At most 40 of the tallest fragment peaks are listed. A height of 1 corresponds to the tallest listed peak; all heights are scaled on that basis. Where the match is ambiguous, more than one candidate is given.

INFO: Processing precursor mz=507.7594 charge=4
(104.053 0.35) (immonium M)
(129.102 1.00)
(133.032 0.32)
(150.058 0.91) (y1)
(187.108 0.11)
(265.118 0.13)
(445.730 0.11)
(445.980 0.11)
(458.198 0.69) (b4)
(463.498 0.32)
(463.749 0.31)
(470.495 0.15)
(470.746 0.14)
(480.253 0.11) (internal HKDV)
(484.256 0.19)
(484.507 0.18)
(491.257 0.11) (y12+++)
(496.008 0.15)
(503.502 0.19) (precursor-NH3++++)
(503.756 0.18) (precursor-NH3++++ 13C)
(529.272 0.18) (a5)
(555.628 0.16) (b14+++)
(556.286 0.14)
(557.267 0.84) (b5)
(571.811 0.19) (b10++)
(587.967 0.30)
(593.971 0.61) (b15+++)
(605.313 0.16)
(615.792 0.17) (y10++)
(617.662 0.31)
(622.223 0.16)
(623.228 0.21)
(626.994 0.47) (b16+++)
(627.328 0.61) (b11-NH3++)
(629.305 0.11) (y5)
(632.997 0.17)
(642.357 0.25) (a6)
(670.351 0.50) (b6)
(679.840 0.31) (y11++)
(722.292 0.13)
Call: RDGEVIKESKQEHKDVM
Estimated confidence: 99%
Mass error: -1.0 ppm; Intensity explained: 59%; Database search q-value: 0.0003; From protein: Glial fibrillary acidic protein (GFAP, P14136); Position in protein: 416-432; Protein's organism: Homo sapiens; Residues the ladder does not order: R1-E4, E8-K10, Q11-E12, H13-K14

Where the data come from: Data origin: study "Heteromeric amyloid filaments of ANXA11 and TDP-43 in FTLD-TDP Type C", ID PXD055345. Origin (species): Homo sapiens. Sample conditions: material: prefrontal cortex, sarkosyl-insoluble filament extract; clinical group: FTLD-TDP type C; extract: sarkosyl-insoluble, chymotrypsin digest; fraction: 1. Digestion was done with chymotrypsin. Mass spectrometer: Q Exactive Plus. Fragmentation method: HCD.